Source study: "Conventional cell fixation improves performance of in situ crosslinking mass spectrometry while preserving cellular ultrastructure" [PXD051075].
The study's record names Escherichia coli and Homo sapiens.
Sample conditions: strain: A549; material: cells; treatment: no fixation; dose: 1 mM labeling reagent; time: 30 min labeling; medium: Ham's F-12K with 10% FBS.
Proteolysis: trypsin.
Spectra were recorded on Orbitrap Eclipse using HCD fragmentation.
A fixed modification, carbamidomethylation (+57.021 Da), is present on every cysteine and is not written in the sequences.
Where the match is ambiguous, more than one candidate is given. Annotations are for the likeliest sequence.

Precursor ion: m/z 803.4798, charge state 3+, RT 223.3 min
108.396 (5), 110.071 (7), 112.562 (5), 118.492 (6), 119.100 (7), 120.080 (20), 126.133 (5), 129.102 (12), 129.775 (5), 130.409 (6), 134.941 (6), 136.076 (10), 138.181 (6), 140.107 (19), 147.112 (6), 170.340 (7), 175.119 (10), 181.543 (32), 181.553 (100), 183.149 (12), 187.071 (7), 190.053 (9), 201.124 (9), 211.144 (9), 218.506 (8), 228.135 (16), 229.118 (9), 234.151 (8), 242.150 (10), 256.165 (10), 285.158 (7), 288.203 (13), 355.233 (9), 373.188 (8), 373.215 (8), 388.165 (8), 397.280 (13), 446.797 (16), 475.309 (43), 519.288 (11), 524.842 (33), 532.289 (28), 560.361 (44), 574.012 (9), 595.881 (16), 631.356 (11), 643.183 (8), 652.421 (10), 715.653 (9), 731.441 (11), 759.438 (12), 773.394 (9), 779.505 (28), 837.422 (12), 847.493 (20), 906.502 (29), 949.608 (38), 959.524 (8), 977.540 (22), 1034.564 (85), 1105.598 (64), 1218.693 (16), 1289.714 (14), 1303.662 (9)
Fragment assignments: 175.12 -> y(1)+, 288.20 -> y(2)+, 759.44 -> y(6)+, 906.50 -> y(7)+, 977.54 -> y(8)+, 1034.56 -> y(9)+, 1105.60 -> y(10)+, 1218.69 -> y(11)+, 1289.71 -> y(12)+, 397.28 -> b(3)+, 779.51 -> b(7)+, 446.80 -> b(8)++, 949.61 -> b(9)+, 475.31 -> b(9)++, 524.84 -> b(10)++, 560.36 -> b(11)++, 595.88 -> b(12)++, 652.42 -> b(13)++, 959.52 -> y(8)-H2O+, 228.14 -> int GVA, 242.15 -> int QI, 256.17 -> int AAI, 355.23 -> int QIL, 120.08 -> F immonium
Interpretation: LVK[Propionyl]PTAIIGVAAIAGAFTEQILR
Confidence: 0.45
Precursor neutral mass: 2407.418 Da